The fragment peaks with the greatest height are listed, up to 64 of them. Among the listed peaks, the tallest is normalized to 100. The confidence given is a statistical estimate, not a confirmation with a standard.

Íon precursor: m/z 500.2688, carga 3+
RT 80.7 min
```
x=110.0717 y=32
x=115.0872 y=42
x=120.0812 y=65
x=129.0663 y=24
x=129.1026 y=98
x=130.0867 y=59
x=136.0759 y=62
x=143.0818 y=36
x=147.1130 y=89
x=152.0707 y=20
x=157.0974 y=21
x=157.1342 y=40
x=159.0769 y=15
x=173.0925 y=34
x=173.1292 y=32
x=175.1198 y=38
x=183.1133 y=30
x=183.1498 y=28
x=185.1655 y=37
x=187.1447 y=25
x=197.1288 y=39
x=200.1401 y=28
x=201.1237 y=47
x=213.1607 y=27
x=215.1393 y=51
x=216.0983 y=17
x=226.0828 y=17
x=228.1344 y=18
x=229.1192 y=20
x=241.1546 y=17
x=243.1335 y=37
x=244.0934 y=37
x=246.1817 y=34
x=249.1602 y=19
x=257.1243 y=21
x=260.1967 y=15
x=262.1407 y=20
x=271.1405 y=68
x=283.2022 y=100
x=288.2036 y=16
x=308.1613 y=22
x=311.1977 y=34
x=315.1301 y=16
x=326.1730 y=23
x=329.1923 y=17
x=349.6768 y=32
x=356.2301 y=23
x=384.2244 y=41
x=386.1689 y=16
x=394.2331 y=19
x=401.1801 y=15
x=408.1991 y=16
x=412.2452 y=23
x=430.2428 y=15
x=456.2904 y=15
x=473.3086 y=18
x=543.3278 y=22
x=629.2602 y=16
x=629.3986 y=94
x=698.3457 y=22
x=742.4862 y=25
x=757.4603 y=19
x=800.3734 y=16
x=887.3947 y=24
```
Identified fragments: {"y1 +K": 147.1130, "y2 +V": 246.1817, "y4 +NI": 473.3086, "y6 +GV": 629.3986, "y7 +I": 742.4862, "b2 +AA": 143.0818, "b3 +N": 257.1243, "b4 +E": 386.1689, "b6 +DQ": 629.2602, "y1-H2O": 129.1026, "y1-NH3": 130.0867, "a2": 115.0872, "int(GVN)": 271.1405, "int(ANE)": 315.1301, "int(IGVN)": 384.2244}
Proposed peptides: {"AANEDQQIGVNIVK": "near certain"}
Modified residues: none; Calculated mass: 1497.7787 Da; Intensity explained: 33%; Cleavages seen: 9 of 13; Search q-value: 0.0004; Protein: Chaperonin homolog Hsp-60, mitochondrial (hsp-60, P50140); Residues: 447-460; Species: Caenorhabditis elegans; Neutral mass: 1497.785 Da; Order taken from the database: D5-Q6, G9-V10, N11-I12

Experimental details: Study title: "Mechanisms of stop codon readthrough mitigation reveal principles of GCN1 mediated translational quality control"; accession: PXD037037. The study's record names Caenorhabditis elegans and Homo sapiens. The digest was prepared with trypsin. Acquisition: HCD on Q Exactive HF.